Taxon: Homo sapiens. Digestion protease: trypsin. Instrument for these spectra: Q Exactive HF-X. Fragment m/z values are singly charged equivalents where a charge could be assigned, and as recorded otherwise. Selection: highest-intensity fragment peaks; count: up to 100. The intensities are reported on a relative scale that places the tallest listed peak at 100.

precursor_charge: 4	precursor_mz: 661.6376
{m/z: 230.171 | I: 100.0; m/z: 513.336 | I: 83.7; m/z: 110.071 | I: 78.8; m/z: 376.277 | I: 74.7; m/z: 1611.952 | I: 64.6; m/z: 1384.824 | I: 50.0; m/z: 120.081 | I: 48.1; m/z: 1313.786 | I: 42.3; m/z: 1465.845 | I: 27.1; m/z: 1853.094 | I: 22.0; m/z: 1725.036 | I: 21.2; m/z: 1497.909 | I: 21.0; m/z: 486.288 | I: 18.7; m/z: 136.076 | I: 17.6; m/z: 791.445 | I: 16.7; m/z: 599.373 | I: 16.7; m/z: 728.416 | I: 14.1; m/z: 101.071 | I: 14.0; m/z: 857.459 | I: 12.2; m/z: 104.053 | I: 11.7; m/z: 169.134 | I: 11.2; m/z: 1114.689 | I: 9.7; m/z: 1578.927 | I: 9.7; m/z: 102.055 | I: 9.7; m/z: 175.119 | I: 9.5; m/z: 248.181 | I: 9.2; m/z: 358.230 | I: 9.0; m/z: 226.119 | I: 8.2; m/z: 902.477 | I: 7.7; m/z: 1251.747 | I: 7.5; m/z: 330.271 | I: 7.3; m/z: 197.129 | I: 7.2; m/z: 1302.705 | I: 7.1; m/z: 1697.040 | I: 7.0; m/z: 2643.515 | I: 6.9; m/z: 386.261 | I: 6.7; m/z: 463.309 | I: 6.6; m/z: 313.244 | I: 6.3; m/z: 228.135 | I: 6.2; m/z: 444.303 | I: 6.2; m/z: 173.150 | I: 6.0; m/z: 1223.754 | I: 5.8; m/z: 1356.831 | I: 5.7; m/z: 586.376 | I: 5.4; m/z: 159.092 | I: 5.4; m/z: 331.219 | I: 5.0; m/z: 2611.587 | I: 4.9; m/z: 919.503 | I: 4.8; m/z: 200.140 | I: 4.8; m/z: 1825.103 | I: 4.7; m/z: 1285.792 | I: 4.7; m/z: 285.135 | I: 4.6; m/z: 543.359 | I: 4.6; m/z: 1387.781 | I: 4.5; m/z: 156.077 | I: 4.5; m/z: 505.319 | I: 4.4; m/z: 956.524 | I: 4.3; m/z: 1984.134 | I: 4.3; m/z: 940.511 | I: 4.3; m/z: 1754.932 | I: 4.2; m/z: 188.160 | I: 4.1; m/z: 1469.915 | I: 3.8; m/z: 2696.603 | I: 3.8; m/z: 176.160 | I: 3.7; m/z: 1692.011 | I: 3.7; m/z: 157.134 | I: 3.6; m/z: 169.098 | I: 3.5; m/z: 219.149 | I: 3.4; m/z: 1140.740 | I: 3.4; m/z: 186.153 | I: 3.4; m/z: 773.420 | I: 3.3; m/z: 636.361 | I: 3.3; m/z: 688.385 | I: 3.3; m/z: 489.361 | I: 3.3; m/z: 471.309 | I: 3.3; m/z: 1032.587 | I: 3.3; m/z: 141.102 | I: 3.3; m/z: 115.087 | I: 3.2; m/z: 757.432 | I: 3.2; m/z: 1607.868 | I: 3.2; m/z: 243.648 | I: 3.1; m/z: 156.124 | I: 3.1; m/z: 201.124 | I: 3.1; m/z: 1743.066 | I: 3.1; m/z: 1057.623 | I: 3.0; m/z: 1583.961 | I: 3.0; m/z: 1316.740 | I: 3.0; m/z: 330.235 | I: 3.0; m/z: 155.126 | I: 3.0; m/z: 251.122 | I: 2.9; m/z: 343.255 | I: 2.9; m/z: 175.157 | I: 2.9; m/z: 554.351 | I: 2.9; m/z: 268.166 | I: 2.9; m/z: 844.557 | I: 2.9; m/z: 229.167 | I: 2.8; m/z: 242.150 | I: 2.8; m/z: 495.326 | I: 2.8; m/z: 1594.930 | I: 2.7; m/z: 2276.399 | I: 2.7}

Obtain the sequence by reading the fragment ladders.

From precursor m/z 661.6376 and charge 4+, the neutral mass comes to 2642.521 Da.

Reading the y ions from the C-terminus, with water plus a proton (19.018) as the start:
y1 376.277: +357.259 = K(+229.16)
y2 513.336: +137.059 = H
y4 791.445: +278.109 = perhaps D + Y, or F + M (order unknown)
y5 919.503: +128.058 = Q
y6 1032.587: +113.084 = L/I
MH+ - last y ion: 1610.94 = a gap that this step does not resolve

b ions read from the N-terminal end; the starting point is a proton (1.007):
b1 358.230: +357.223 = Q with the terminal +229.16
b2 486.288: +128.058 = Q
b3 599.373: +113.085 = L/I
b4 728.416: +129.043 = E
b5 857.459: +129.043 = E
b6 956.524: +99.065 = V
b7 1313.786: +357.262 = K(+229.16)
b8 1384.824: +71.038 = A
b9 1497.909: +113.085 = L/I
b10 1611.952: +114.043 = N
b11 1725.036: +113.084 = L/I
b12 1853.094: +128.058 = Q
b13 1984.134: +131.040 = M
Remaining mass between the last b ion and MH+ - H2O: 641.38 = a gap that this step does not resolve

Joining the ladders at b 1984.134 and y 513.336: 147.07 = F

The match is the peptide [TMT6plex]-QQLEEVK[TMT6plex]AINLQMFHK[TMT6plex]. Its calculated mass is 2642.519 Da. Note that the steps do not separate L from I.

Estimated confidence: 99%
Identified fragments:
immonium Q: 101.071
immonium E: 102.055
immonium M: 104.053
immonium H: 110.071
immonium F: 120.081
int IN-CO: 200.140
int IN: 228.135
intact tag: 230.171
int QL: 242.150
int FH: 285.135
a1+: 330.235
b1+: 358.230
y1+: 376.277
b2+: 486.288
y2-H2O+: 495.326
y2+: 513.336
int EVK[TMT6plex]: 586.376
b3+: 599.373
b4+: 728.416
y4+: 791.445
b5+: 857.459
y5-NH3+: 902.477
y5+: 919.503
b6+: 956.524
y6+: 1032.587
a7+: 1285.792
b7+: 1313.786
a8+: 1356.831
b8+: 1384.824
a9+: 1469.915
b9+: 1497.909
a10+: 1583.961
b10-NH3+: 1594.930
b10+: 1611.952
a11+: 1697.040
b11+: 1725.036
a12+: 1825.103
b12+: 1853.094
b13+: 1984.134